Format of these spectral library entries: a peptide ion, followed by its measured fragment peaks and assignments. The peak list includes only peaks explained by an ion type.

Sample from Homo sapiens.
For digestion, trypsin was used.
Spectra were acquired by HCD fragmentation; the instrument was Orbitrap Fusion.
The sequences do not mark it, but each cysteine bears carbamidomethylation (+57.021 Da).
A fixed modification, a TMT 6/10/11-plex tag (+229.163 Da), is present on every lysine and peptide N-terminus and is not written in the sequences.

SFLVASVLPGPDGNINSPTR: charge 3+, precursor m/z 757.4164
155.081  16 = PG internal
175.119  11 = y1
185.092  5 = SP internal
213.087  7 = PD internal
230.169  14 = tag ion
270.108  6 = GPD internal
317.202  7 = b1
356.193  14 = y3-NH3
367.163  11 = PGPD internal
373.219  13 = y3
384.151  5 = PDGN internal
436.273  4 = a2
446.260  7 = b2-H2O
460.250  14 = y4
464.269  24 = b2
535.768  10 = y10^2+
549.358  6 = a3
564.272  8 = y11^2+
574.293  18 = y5
577.353  93 = b3
612.801  17 = y12^2+
648.425  6 = a4
676.422  67 = b4
687.375  13 = y6
729.450  23 = b5-H2O
747.459  50 = b5
801.421  7 = y7
806.497  8 = a6
816.480  94 = b6-H2O
834.491  80 = b6
858.440  62 = y8
905.563  7 = a7
915.548  31 = b7-H2O
933.552  14 = b7
956.449  5 = y9-NH3
973.467  24 = y9
1046.635  8 = b8
1070.521  21 = y10
1127.540  34 = y11
1207.567  11 = y12-NH3
1224.592  100 = y12
Assignment confidence: 99%

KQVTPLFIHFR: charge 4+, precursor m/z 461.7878
120.080  97 = immonium F
175.118  32 = y1
199.108  8 = TP internal
230.126  22 = y3^2+
230.170  39 = tag ion
251.150  8 = IH internal
285.134  8 = HF internal
294.218  6 = b1^2+
305.159  5 = y2-NH3
322.187  20 = y2
358.247  43 = b2^2+
398.219  7 = FIH internal
407.780  50 = b3^2+
442.214  10 = y3-NH3
449.298  30 = b4-H2O^2+
458.303  100 = b4^2+
459.242  46 = y3
563.372  42 = b6^2+
636.905  8 = b7^2+
719.399  24 = y5
832.478  6 = y6
915.599  7 = b4
929.534  8 = y7
Assignment confidence: 99%

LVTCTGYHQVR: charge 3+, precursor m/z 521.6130
133.042  48 = immonium C(cam)
136.075  91 = immonium Y
158.092  20 = y1-NH3
175.119  65 = y1
230.170  100 = tag ion
266.124  12 = HQ internal
270.155  53 = y4^2+
274.188  22 = y2
315.259  25 = a1
343.253  56 = b1
402.242  48 = y3
414.328  12 = a2
442.322  73 = b2
525.361  25 = b3-H2O
539.301  57 = y4
543.371  46 = b3
702.366  27 = y5
703.389  30 = b4
759.387  39 = y6
804.439  14 = b5
860.439  23 = y7
861.453  26 = b6
Assignment confidence: 99%

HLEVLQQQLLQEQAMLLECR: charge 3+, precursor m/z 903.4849
158.092  11 = y1-NH3
175.118  39 = y1
230.169  71 = tag ion
240.097  34 = QE-H2O internal
242.149  23 = LQ internal
257.124  39 = QQ internal
258.107  13 = QE internal
305.182  21 = b3^2+
318.121  14 = y2-NH3
335.148  49 = y2
354.714  39 = b4^2+
367.229  26 = b1
411.259  13 = b5^2+
464.189  21 = y3
475.283  30 = b6^2+
480.314  19 = b2
539.315  45 = b7^2+
577.276  25 = y4
594.836  12 = b8-NH3^2+
603.343  34 = b8^2+
609.354  78 = b3
659.887  13 = b9^2+
690.358  26 = y5
708.423  100 = b4
892.432  34 = y7
949.564  58 = b6
1020.491  32 = y8
1077.623  26 = b7
1149.534  36 = y9
1205.677  18 = b8
1260.558  12 = y10-NH3
1277.594  42 = y10
1318.770  9 = b9
1390.679  34 = y11
1503.760  16 = y12
Assignment confidence: 99%